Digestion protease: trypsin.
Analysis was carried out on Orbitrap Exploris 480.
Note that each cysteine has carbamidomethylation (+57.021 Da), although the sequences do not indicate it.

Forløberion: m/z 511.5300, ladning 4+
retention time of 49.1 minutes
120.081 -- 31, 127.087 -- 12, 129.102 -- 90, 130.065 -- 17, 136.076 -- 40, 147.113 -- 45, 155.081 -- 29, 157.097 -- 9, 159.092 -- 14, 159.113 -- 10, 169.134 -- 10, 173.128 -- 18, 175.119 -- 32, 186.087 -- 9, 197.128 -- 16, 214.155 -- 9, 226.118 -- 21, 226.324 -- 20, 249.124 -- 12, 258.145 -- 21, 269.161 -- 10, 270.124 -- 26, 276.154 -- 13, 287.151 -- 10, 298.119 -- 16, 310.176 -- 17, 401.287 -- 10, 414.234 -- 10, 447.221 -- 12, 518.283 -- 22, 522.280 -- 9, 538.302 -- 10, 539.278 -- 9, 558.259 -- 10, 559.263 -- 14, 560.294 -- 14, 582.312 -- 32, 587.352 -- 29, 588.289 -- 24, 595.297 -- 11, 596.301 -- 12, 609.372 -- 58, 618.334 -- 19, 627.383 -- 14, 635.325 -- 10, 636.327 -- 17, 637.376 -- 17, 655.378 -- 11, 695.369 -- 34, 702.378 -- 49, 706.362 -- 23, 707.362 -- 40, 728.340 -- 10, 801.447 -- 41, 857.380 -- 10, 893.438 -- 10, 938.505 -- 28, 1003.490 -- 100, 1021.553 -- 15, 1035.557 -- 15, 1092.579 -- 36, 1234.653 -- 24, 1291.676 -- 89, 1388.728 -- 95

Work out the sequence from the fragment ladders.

The precursor sits at m/z 511.5300 with charge 4+, so the neutral mass is 2042.091 Da.

y ladder, starting at 19.018 for water plus a proton, read from the C-terminus:
y1 175.119: +156.101 = R
y3 401.287: +226.168 = tentatively L/I + L/I
y? 587.352: +186.065 = maybe W, or A + D, or E + G; order not shown
y? 702.378: +115.026 = D
y? 801.447: +99.069 = V
y? 938.505: +137.058 = H
y? 1035.557: +97.052 = P
y? 1092.579: +57.022 = G
y? 1234.653: +142.074 = tentatively A + A
y? 1291.676: +57.023 = G
y? 1388.728: +97.052 = P
Mass difference, last y ion to MH+: 654.37 = a stretch that the mass alone does not identify

From these steps alone: [654.37 Da]PG[142.074 Da]GPHVD[186.065 Da][226.168 Da]R.

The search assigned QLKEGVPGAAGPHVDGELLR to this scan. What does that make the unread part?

The gap of 654.37 is QLKEGV, calculated 654.370.
The gap of 142.074 is AA, calculated 142.074.
The gap of 186.065 is GE, calculated 186.064.
The gap of 226.168 is LL, calculated 226.168.
Peptide mass: 2042.091 Da (calculated).

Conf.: very high
Peak identities: 175.119 (y1), 401.287 (y3), 587.352 (y5), 702.378 (y6), 801.447 (y7), 938.505 (y8), 1035.557 (y9), 518.283 (y9 2+), 1092.579 (y10), 582.312 (y11 2+), 1234.653 (y12), 1291.676 (y13), 1388.728 (y14), 655.378 (b6), 538.302 (b5-H2O), 539.278 (b5-NH3), 214.155 (a2), 627.383 (a6), 226.118 (int. PGA), 414.234 (int. KEGV)